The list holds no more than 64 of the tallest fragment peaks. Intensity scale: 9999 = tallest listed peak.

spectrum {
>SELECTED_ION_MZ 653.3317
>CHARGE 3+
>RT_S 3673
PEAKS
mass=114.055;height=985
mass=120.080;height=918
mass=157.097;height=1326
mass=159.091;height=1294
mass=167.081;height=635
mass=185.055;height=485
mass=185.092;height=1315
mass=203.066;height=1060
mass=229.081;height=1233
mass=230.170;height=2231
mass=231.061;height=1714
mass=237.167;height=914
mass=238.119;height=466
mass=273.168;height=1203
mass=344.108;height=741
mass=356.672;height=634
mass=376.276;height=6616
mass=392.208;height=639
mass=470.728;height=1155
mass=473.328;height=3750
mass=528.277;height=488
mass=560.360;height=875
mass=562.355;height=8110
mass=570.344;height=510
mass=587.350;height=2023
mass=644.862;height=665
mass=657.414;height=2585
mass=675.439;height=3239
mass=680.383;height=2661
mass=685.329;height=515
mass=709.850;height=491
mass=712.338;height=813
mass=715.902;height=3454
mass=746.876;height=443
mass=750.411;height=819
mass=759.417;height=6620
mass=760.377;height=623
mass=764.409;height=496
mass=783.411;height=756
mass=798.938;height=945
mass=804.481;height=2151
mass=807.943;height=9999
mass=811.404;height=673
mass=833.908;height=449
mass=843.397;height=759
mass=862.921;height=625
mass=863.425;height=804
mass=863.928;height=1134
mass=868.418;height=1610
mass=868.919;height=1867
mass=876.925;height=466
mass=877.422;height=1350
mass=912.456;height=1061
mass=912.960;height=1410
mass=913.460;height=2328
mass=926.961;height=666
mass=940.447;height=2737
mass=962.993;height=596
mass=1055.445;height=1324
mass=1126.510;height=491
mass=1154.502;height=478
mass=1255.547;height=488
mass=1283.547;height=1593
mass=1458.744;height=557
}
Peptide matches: {"[Acetyl]-ADDPSAADRNVEIWK[TMT6plex]": 0.99}
Modified residues: acetylation on the N-terminus and a TMT 6/10/11-plex tag on K15
Calculated monoisotopic mass: 1956.9744 Da
Precursor error: -0.6 ppm
Cleavages seen: 13 of 14
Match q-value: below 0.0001
Protein: Eukaryotic peptide chain release factor subunit 1 (ETF1, P62495)
Protein positions: 2-16
Species: Homo sapiens
Residues the ladder does not order: R9-N10
Matched peaks: y1+ +K[TMT6plex] = 376.276, y2+ +W = 562.355, y3+ +I = 675.439, y4+ +E = 804.481, y7++ +RNV = 587.350, y8++ +D = 644.862, y9++ +A = 680.383, y10++ +A = 715.902, y11++ +S = 759.417, y12++ +P = 807.943, b1+ +[Acetyl]-A = 114.055, b2+ +D = 229.081, b3+ +D = 344.108, b10+ = 1055.445, b11+ +V = 1154.502, b12+ +E = 1283.547, y2-NH3++ = 273.168, y11-H2O++ = 750.411, y12-H2O++ = 798.938, a11+ = 1126.510, a12+ = 1255.547, internal-PS-CO = 157.097, internal-PS-H2O = 167.081, internal-PS = 185.092, internal-DD-CO = 203.066, internal-DD = 231.061, immonium W = 159.091, whole tag = 230.170

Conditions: Sampled organism(s): Homo sapiens. Recorded for this sample: material: cultured cells. Enzymatic digestion was performed using trypsin. Fragment spectra were generated by HCD and measured on Orbitrap Fusion Lumos.